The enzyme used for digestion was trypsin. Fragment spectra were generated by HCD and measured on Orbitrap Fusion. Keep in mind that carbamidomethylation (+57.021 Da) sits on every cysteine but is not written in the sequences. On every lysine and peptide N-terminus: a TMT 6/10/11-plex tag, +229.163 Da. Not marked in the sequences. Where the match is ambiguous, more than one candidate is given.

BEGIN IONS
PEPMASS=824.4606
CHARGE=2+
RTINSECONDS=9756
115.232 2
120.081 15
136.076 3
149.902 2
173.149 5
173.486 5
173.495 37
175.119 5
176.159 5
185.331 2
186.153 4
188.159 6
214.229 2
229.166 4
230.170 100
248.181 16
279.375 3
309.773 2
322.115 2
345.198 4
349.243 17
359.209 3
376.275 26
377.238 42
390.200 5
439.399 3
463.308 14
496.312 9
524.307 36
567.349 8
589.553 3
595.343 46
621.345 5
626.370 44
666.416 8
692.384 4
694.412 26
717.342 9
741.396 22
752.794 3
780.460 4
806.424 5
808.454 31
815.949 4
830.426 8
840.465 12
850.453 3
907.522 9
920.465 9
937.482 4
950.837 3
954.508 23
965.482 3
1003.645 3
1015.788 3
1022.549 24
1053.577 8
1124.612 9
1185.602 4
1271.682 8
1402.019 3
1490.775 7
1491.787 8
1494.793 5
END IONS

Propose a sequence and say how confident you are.
FFAVNVDYSK
Estimated confidence: very high, 99%

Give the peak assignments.
- 120.081: imm(F)
- 136.076: imm(Y)
- 230.170: whole tag
- 349.243: a1
- 376.275: y1
- 377.238: b1
- 463.308: y2
- 496.312: a2
- 524.307: b2
- 567.349: a3
- 595.343: b3
- 626.370: y3
- 666.416: a4
- 694.412: b4
- 741.396: y4
- 780.460: a5
- 808.454: b5
- 815.949: precursor-NH3++
- 840.465: y5
- 907.522: b6
- 937.482: y6-NH3
- 954.508: y6
- 1022.549: b7
- 1053.577: y7
- 1124.612: y8
- 1185.602: b8
- 1271.682: y9